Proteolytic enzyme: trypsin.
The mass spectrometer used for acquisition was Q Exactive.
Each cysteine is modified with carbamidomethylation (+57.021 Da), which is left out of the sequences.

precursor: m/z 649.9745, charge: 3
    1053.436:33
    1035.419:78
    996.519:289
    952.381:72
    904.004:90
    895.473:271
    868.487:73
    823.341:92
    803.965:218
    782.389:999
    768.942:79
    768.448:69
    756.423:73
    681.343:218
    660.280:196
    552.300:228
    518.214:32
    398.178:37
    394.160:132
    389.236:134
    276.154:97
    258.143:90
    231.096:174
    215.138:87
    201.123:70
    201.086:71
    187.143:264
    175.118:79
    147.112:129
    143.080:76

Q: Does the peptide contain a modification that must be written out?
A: None to report.

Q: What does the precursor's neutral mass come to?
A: Taking the proton mass 1.00728 off the m/z and then multiplying by 3 gives 1946.902 Da.

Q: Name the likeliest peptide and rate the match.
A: VSKDDDYETLTEYIEK
Est. probability: 99%
Other candidates: none found

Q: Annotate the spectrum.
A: y1 at 147.112; y2 at 276.154; y3 at 389.236; y4 at 552.300; y5 at 681.343; y6 at 782.389; y7 at 895.473; y8 at 996.519; b6 at 660.280; b7 at 823.341; b8 at 952.381; b9 at 1053.436; y2-H2O at 258.143; b9-H2O at 1035.419; b9-H2O²⁺ at 518.214; internal TL-CO at 187.143; internal TL at 215.138; internal ET at 231.096; internal YET at 394.160

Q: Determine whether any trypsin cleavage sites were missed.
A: 1 found, after K3.